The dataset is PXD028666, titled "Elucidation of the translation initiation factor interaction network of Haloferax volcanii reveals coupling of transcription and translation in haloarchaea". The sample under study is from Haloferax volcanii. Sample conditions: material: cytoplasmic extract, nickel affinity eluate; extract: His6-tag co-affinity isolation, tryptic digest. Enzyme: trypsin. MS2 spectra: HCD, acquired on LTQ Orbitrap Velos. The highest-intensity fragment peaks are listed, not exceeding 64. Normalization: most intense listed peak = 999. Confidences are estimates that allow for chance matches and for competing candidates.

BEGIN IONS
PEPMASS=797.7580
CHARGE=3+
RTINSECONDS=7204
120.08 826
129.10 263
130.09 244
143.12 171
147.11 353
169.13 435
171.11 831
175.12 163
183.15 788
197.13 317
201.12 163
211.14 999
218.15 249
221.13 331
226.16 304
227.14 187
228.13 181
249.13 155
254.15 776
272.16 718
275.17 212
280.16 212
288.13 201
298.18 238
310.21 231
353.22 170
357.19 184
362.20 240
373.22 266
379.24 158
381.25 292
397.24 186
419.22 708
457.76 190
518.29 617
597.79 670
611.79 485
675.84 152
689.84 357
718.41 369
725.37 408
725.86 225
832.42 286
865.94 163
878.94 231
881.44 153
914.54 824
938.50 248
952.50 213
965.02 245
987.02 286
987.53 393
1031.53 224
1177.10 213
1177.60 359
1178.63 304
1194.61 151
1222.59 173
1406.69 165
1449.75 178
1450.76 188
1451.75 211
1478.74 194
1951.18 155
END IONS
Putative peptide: IGTFPLVAAANEVGVPVTVVGSGAK plus a calcium ion in place of two protons (+37.947 Da), site not determined, high
Observed mass: 2390.252 Da
Interpreted peaks:
147.11	y1
218.15	y2
275.17	y3
362.20	y4
518.29	y6
718.41	y8
914.54	y10
457.76	y10 2+
725.86	y15 2+
832.42	y18 2+
938.50	y20 2+
987.02	y21 2+
171.11	b2
272.16	b3
419.22	b4
1222.59	b12
129.10	y1-H2O
130.09	y1-NH3
201.12	y2-NH3
254.15	b3-H2O
143.12	a2
169.13	internal VP-CO
183.15	internal PL-CO
197.13	internal VP
211.14	internal PL
221.13	internal TF-CO
249.13	internal TF
280.16	internal PVT-H2O
298.18	internal PVT
310.21	internal PLV
353.22	internal VGVP
381.25	internal PLVA
397.24	internal VPVT
120.08	imm. F
987.53	y21 2+ iso1